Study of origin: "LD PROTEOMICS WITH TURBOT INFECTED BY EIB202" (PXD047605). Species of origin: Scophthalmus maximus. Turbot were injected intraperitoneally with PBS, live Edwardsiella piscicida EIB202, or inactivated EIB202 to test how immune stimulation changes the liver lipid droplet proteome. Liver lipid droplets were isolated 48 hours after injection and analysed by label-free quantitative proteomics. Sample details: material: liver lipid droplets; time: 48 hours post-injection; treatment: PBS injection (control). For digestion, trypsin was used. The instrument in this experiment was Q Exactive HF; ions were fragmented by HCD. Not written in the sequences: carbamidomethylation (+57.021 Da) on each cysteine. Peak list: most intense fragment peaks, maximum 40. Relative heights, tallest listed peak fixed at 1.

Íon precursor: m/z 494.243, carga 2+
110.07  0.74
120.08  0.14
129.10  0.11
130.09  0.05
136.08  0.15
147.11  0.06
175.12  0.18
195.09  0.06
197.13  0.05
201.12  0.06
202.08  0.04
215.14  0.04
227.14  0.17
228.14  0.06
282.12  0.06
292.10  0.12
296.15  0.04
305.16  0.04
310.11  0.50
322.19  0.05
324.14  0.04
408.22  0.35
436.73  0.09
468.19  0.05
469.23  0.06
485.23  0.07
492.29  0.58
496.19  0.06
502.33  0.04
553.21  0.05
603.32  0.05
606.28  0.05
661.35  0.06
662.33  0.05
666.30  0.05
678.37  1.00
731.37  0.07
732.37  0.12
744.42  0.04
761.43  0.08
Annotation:
| m/z | ion |
|---|---|
| 175.12 | y1 +R |
| 322.19 | y2 +F |
| 492.29 | y4 +GI |
| 678.37 | y5 +W |
| 408.22 | y6^2 +H |
| 436.73 | y7^2 +G |
| 310.11 | b3 +DGH |
| 496.19 | b4 +W |
| 553.21 | b5 +G |
| 666.30 | b6 +I |
| 305.16 | y2-NH3 |
| 661.35 | y5-NH3 |
| 292.10 | b3-H2O |
| 282.12 | a3 |
| 485.23 | p-H2O^2 |
| 195.09 | internal GH |
| 110.07 | Imm-H |
| 120.08 | Imm-F |
Possible peptides: {"DGHWGIFR": "high"}
Mods: none
Calculated monoisotopic mass: 986.4722 Da
Bond coverage: 7 of 7
Precursor neutral mass: 986.471 Da
Residues the ladder does not order: none